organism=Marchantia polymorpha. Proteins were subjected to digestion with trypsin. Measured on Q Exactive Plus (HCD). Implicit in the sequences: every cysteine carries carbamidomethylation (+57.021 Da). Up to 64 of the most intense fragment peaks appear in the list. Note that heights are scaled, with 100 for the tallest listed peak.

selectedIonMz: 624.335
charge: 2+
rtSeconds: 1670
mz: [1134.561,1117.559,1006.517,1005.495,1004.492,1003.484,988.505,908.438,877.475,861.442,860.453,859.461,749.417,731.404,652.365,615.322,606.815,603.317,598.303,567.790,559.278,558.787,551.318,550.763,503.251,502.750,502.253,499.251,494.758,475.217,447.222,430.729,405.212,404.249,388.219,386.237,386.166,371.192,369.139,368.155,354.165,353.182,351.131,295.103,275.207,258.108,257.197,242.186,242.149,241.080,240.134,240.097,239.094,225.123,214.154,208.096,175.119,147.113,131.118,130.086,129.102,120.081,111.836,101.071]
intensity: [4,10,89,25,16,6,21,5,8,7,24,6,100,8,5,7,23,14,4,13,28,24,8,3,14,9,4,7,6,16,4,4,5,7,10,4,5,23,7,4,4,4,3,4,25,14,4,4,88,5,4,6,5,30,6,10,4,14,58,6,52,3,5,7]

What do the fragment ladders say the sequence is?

A neutral mass of 1246.655 Da follows from the precursor at m/z 624.335 with charge 2+.

y ladder, read from the C-terminal end, beginning with water plus a proton (19.018):
y1 147.113: +128.095 = K
y2 275.207: +128.094 = K
y3 404.249: +129.042 = E
y4 551.318: +147.069 = F
y5 652.365: +101.047 = T
y6 749.417: +97.052 = P
y7 877.475: +128.058 = Q
y8 1006.517: +129.042 = E
Last y -> MH+ (whole peptide): 241.15 = maybe L/I + Q; order not shown

From a start of one proton (1.007), the b ions read from the N-terminal end:
b2 242.149: +241.142 = maybe L/I + Q; order not shown
b3 371.192: +129.043 = E
b4 499.251: +128.059 = Q

Partial sequence: {241.142}EQPTFEKK.

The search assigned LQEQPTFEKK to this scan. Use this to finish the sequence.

241.142 Da is LQ, whose residues add up to 241.143.
Peptide mass: 1246.656 Da (calculated).

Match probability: 99%
Assigned peaks:
101.071  imm. Q
120.081  imm. F
129.102  y1-H2O
130.086  y1-NH3
147.113  y1
214.154  a2
225.123  b2-NH3
240.097  int. QE-H2O
242.149  b2
257.197  y2-H2O
258.108  int. QE
275.207  y2
353.182  b3-H2O
354.165  b3-NH3
368.155  int. QEQ-H2O
371.192  b3
386.166  int. QEQ
386.237  y3-H2O
404.249  y3
405.212  int. FEK
430.729  y7-NH3^2
475.217  int. PTFE
494.758  y8-H2O^2
499.251  b4
551.318  y4
558.787  y9-H2O^2
559.278  y9-NH3^2
567.790  y9^2
603.317  int. PTFEK
615.322  p-H2O^2
652.365  y5
731.404  y6-H2O
749.417  y6
859.461  y7-H2O
860.453  y7-NH3
877.475  y7
988.505  y8-H2O
1006.517  y8
1117.559  y9-NH3